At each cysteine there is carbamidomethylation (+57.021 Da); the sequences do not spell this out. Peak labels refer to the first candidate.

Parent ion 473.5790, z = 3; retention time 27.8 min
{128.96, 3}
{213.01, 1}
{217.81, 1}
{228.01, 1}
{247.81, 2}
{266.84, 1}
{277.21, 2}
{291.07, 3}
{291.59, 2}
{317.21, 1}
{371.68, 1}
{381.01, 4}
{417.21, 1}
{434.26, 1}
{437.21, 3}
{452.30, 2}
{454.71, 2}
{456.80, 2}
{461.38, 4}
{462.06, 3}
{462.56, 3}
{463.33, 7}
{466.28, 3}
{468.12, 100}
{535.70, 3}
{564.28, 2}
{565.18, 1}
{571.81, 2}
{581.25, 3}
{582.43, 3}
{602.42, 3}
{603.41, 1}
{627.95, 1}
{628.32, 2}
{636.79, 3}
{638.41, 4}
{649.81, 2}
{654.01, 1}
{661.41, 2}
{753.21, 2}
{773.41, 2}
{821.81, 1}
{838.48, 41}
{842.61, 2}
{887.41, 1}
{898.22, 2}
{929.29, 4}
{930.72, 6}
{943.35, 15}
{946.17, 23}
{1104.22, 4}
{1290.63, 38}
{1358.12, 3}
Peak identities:
* 128.96 = y1-H2O
* 452.30 = b4
* 602.42 = y10^2
* 838.48 = y7 or b7
* 1290.63 = y11
First choice: KSVHEPCYTGLK (confident)
Elemental formula: C62H99N17O19S
Theoretical neutral mass: 1417.7024 Da
Intensity explained: 26%
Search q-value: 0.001
Taxon: Desulfonema magnum

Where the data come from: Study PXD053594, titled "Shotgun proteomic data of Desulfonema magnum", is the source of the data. The sample was prepared from Desulfonema magnum str. Montpellier. Conditions of this sample: material: cells; medium: succinate; extract: whole-cell lysate, in-solution tryptic digest (shotgun). Protease: trypsin. Acquisition was done on Bruker Daltonics amaZon series. MS2 resolution: low (0.5 m/z tolerance).